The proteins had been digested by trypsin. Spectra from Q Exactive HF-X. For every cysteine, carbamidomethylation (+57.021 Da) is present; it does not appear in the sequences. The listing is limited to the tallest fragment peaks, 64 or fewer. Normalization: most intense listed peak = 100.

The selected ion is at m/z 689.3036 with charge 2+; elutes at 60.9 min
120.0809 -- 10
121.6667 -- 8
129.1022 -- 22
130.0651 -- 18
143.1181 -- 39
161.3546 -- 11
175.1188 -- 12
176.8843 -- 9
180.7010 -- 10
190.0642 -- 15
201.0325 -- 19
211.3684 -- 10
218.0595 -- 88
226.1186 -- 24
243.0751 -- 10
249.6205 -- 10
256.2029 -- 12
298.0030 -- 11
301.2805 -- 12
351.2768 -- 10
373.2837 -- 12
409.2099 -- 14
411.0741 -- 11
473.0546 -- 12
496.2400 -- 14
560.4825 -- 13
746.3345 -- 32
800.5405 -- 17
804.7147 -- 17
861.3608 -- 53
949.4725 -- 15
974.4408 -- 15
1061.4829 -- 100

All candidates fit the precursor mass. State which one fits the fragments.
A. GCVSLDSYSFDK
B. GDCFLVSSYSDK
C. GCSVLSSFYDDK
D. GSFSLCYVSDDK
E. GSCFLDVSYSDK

Option A.

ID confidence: very strong, 99%
Peak labels: 120.0809 immonium F | 129.1022 y1-H2O | 190.0642 a2 | 218.0595 b2 | 409.2099 y3 | 496.2400 y4 | 746.3345 y6 | 861.3608 y7 | 974.4408 y8 | 1061.4829 y9